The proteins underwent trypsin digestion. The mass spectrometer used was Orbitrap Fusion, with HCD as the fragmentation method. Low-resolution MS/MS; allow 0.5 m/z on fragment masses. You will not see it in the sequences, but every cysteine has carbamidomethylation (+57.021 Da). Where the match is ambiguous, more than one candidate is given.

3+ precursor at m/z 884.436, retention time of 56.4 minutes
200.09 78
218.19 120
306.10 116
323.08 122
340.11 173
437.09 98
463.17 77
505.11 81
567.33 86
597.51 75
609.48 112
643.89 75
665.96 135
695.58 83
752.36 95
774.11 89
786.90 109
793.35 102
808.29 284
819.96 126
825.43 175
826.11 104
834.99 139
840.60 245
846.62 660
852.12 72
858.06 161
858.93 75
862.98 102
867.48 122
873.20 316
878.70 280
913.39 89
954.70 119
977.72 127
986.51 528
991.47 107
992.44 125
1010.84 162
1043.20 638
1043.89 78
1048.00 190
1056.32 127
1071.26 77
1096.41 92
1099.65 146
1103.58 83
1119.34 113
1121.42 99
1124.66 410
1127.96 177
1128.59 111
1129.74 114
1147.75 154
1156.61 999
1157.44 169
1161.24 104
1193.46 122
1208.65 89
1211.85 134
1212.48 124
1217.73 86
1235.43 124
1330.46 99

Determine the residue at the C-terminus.
It is lysine (K).

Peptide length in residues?
24 residues long.

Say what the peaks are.
218.19 [y2], 609.48 [y5], 1056.32 [y9], 1193.46 [y10], 597.51 [y10++], 1330.46 [y11], 665.96 [y11++], 793.35 [y14++], 858.06 [y15++], 986.51 [y17++], 1043.20 [y18++], 1099.65 [y19++], 1127.96 [y20++], 1156.61 [y21++], 846.62 [y23+++], 340.11 [b3], 567.33 [b6], 1208.65 [b12], 1217.73 [b22++], 200.09 [y2-H2O], 1147.75 [y21-H2O++], 323.08 [b3-NH3], 437.09 [b5-NH3], 878.70 [precursor-H2O+++]

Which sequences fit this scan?
NPQGGIIEQEAAIHHSNVM[Oxidation]LYDAK
Probability correct: 99%

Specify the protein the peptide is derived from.
Large ribosomal subunit protein uL24 (rplX, D6GQ61), residues 49 to 72.

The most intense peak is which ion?
m/z 1156.61 is labelled y21++, which refers to the last 21 residues (GGIIEQEAAIHHSNVMLYDAK), charge 2+.

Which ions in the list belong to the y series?
y2, y5, y9, y10, y11, y14, y15, y17, y18, y19, y20, y21 and y23.